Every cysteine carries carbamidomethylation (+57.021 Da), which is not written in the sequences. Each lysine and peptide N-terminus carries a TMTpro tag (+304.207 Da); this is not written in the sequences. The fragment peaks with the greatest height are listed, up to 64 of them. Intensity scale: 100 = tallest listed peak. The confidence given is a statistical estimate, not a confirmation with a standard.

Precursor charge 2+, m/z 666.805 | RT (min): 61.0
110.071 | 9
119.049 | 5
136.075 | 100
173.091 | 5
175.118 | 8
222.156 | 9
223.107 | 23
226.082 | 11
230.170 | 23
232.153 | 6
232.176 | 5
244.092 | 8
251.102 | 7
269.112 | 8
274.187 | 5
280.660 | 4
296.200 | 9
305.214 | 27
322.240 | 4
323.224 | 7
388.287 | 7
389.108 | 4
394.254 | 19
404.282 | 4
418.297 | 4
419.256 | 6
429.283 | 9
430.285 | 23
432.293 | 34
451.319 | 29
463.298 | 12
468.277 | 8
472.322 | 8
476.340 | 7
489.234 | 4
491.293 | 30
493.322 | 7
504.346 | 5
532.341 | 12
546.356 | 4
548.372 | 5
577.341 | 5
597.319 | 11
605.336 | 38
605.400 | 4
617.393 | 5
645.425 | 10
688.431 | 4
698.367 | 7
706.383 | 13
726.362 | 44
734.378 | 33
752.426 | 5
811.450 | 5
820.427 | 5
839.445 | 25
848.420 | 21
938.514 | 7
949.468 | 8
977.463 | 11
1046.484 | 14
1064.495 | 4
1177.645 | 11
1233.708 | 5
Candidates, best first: {"WNENESYS": "99%"}
Calculated mass: 1331.5955 Da; Intensity explained: 41%; Backbone bonds with an ion: 6 of 7; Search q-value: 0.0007; From protein: Integrin alpha-6 (Itga6, Q61739); Location: 1084-1091; Organism: Mus musculus; Measured neutral mass: 1331.595 Da; Residues the ladder does not order: Y7-S8
Assignments: Y immonium 136.075; y2-H2O 251.102; y2 269.112; cleaved tag 305.214; a1 463.298; b1 491.293; a2 577.341; b2 605.336; a3 706.383; b3 734.378; a4 820.427; b4 848.420; a5 949.468; b5 977.463; b6-H2O 1046.484; b6 1064.495

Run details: The sample is from Mus musculus. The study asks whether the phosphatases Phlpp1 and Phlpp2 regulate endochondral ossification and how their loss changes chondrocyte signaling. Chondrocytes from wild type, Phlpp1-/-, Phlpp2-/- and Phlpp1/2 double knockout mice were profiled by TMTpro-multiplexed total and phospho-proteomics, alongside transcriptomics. Conditions of this sample: material: chondrocytes; extract: total protein (unenriched); fraction: 04. The peptides come from proteins digested with trypsin. Tandem mass spectra were obtained on Orbitrap Fusion Lumos.